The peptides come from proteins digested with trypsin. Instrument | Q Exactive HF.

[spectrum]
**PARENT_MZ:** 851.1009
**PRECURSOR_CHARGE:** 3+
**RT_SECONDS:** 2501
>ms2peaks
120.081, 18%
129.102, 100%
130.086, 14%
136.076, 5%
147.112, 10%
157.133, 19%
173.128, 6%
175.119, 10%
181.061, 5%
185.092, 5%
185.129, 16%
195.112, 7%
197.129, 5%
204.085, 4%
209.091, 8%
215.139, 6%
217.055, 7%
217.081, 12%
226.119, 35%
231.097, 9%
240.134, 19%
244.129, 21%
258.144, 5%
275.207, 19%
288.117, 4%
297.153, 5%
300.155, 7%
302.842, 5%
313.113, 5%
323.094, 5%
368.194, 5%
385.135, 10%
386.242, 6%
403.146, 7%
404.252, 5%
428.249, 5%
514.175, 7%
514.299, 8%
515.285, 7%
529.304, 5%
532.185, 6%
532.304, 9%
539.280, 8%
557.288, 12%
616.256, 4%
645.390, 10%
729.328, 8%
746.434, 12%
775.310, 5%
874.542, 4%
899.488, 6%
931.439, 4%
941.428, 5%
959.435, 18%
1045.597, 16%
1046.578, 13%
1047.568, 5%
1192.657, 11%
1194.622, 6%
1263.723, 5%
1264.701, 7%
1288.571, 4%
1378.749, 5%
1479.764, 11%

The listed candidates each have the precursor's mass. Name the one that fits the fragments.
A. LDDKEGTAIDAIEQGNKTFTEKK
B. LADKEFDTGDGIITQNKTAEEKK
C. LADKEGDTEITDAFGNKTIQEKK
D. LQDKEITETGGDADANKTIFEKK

Result: C, LADKEGDTEITDAFGNKTIQEKK.

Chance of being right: 99%
Labelled peaks: 147.112 -> y1 +K; 275.207 -> y2 +K; 404.252 -> y3 +E; 532.304 -> y4 +Q; 645.390 -> y5 +I; 746.434 -> y6 +T; 874.542 -> y7 +K; 1045.597 -> y9 +GN; 1192.657 -> y10 +F; 1263.723 -> y11 +A; 1378.749 -> y12 +D; 1479.764 -> y13 +T; 185.129 -> b2 +LA; 300.155 -> b3 +D; 428.249 -> b4 +K; 557.288 -> b5 +E; 729.328 -> b7 +GD; 959.435 -> b9 +TE; 1288.571 -> b12 +ITD; 129.102 -> y1-H2O; 130.086 -> y1-NH3; 386.242 -> y3-H2O; 514.299 -> y4-H2O; 515.285 -> y4-NH3; 258.144 -> y4-NH3^2; 539.280 -> b5-H2O; 941.428 -> b9-H2O; 157.133 -> a2; 931.439 -> a9; 197.129 -> internal IT-H2O; 215.139 -> internal IT; 217.081 -> internal DT; 231.097 -> internal TE; 244.129 -> internal DK; 288.117 -> internal TDA; 403.146 -> internal EGDT; 120.081 -> immonium F